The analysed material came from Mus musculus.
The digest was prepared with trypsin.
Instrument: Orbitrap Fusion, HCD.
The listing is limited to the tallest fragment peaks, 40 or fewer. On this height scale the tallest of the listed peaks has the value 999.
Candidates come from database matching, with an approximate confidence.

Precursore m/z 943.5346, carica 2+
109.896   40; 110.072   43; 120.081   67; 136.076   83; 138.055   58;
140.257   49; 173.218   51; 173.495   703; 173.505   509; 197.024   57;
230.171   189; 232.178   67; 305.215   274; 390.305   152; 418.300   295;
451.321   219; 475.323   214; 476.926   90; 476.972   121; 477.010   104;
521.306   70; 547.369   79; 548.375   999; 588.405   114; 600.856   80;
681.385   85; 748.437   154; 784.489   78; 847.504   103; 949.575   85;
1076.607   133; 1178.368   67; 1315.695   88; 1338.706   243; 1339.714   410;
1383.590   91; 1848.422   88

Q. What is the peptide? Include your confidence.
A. [+304.2071]-LGIC[+57.0215]VTQFDPK[+304.2071]
How sure: 99%
Not ruled out: nothing close

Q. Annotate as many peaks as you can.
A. 548.375 [y2], 418.300 [b1], 305.215 [whole tag], 1338.706 [b9], 451.321 [y1], 475.323 [b2], 748.437 [b4], 390.305 [a1], 1076.607 [b7], 588.405 [b3], 847.504 [b5], 120.081 [Imm-F]

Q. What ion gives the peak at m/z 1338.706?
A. The m/z 1338.706 peak is b9, meaning the first 9 residues (LGICVTQFD), charge 1+.